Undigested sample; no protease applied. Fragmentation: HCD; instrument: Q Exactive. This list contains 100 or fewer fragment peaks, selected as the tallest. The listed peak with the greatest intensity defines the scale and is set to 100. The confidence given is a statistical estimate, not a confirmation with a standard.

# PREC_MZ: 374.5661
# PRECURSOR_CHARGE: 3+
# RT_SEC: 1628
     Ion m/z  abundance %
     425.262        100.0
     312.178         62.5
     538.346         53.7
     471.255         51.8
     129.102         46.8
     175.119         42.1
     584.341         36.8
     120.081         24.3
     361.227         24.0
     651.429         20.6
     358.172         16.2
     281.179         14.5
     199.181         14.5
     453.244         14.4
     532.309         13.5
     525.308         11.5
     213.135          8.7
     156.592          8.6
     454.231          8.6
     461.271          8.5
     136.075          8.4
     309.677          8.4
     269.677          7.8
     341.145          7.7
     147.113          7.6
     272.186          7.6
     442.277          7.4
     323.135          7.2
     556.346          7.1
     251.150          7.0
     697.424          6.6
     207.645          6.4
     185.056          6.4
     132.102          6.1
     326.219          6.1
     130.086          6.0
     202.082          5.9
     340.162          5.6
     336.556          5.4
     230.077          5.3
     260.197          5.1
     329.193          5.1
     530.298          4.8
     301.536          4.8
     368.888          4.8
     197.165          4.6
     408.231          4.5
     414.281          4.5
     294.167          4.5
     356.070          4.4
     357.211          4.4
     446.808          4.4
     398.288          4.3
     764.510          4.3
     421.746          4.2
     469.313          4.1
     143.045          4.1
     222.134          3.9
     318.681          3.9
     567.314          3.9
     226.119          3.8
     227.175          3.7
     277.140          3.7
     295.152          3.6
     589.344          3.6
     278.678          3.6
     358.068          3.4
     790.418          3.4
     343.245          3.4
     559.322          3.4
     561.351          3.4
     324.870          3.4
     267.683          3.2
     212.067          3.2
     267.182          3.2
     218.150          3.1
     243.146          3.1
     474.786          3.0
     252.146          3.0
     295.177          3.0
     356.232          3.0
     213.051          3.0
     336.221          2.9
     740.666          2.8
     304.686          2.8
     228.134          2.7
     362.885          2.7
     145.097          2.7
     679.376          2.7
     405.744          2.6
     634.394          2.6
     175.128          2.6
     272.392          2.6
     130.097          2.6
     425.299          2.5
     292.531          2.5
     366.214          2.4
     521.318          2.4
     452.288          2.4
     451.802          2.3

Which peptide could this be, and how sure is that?
DNKIIIIHR (confidence 99%)

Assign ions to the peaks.
175.119 is y1 | 312.178 is y2 | 156.592 is y2++ | 425.262 is y3 | 213.135 is y3++ | 538.346 is y4 | 269.677 is y4++ | 651.429 is y5 | 326.219 is y5++ | 764.510 is y6 | 446.808 is y7++ | 336.221 is y8+++ | 230.077 is b2 | 358.172 is b3 | 471.255 is b4 | 584.341 is b5 | 697.424 is b6 | 294.167 is y2-H2O | 295.152 is y2-NH3 | 408.231 is y3-NH3 | 521.318 is y4-NH3 | 212.067 is b2-H2O | 213.051 is b2-NH3 | 340.162 is b3-H2O | 341.145 is b3-NH3 | 453.244 is b4-H2O | 454.231 is b4-NH3 | 567.314 is b5-NH3 | 202.082 is a2 | 556.346 is a5 | 368.888 is precursor-NH3+++ | 199.181 is internal II-CO | 227.175 is internal II | 243.146 is internal NK | 251.150 is internal IH | 356.232 is internal NKI | 469.313 is internal NKII